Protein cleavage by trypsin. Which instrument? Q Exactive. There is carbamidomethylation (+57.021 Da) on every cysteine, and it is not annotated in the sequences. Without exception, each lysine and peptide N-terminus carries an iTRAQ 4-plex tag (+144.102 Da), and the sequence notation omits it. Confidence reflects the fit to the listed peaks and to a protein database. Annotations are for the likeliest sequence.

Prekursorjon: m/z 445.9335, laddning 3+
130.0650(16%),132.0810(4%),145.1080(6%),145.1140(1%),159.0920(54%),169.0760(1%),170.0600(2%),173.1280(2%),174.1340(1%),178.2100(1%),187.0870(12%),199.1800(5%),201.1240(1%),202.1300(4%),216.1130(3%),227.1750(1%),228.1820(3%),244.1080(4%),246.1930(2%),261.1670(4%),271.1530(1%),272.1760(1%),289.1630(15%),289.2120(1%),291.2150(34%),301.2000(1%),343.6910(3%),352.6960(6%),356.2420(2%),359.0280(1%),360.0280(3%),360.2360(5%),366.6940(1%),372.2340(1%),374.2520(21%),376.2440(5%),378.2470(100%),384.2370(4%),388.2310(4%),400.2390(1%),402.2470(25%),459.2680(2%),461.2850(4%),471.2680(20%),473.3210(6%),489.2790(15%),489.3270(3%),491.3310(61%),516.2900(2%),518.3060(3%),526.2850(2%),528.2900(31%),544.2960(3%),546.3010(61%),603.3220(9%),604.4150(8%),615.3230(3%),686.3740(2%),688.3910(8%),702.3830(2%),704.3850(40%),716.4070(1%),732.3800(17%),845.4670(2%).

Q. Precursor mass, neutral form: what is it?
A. First m/z − 1.00728, then × 3: 1334.779 Da.

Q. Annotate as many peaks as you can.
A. 145.1080 -> intact tag, 159.0920 -> imm W, 173.1280 -> internal-SL-CO, 174.1340 -> a1, 199.1800 -> internal-IL-CO, 201.1240 -> internal-SL, 202.1300 -> b1, 216.1130 -> internal-GW-CO, 227.1750 -> internal-IL, 244.1080 -> internal-GW, 261.1670 -> a2, 271.1530 -> b2-H2O, 289.1630 -> b2, 291.2150 -> y1, 360.2360 -> y2-H2O, 374.2520 -> a3, 378.2470 -> y2, 384.2370 -> b3-H2O, 402.2470 -> b3, 459.2680 -> y7-NH3²⁺, 461.2850 -> a4, 471.2680 -> b4-H2O, 473.3210 -> y3-H2O, 489.2790 -> b4, 491.3310 -> y3, 518.3060 -> a5, 528.2900 -> b5-H2O, 546.3010 -> b5, 604.4150 -> y4, 704.3850 -> a6, 732.3800 -> b6, 845.4670 -> b7

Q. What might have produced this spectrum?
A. GSLSGWILSK, probability 0.99